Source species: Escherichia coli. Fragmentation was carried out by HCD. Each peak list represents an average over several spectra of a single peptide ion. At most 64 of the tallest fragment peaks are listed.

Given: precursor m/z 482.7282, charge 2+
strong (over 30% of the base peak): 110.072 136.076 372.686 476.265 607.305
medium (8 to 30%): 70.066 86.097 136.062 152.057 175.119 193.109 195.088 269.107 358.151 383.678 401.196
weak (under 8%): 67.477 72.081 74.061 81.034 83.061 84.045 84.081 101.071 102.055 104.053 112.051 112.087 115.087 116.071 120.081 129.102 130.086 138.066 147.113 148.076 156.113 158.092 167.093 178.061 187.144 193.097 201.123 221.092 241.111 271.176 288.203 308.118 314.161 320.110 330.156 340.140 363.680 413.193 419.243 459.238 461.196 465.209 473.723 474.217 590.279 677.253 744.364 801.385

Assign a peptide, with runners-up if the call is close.
YGHMGMLR - 99%

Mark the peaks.
175.12 → y1
288.20 → y2
419.24 → y3
476.27 → y4
607.31 → y5
744.36 → y6
372.69 → y6^2
801.39 → y7
401.20 → y7^2
221.09 → b2
358.15 → b3
677.25 → b6
158.09 → y1-17
271.18 → y2-17
459.24 → y4-17
590.28 → y5-17
340.14 → b3-18
193.10 → a2
330.16 → a3
473.72 → precursor-18^2
474.22 → precursor-17^2
167.09 → int GH-28
195.09 → int GH
241.11 → int HM-28
269.11 → int HM
320.11 → int MGM
86.10 → immonium L/I
104.05 → immonium M
110.07 → immonium H
112.09 → immonium R-17
136.08 → immonium Y

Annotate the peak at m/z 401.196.
The identity of the m/z 401.196 peak is y7^2: the last 7 residues (GHMGMLR), charge 2+.

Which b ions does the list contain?
b2, b3 and b6.

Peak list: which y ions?
y1, y2, y3, y4, y5, y6 and y7.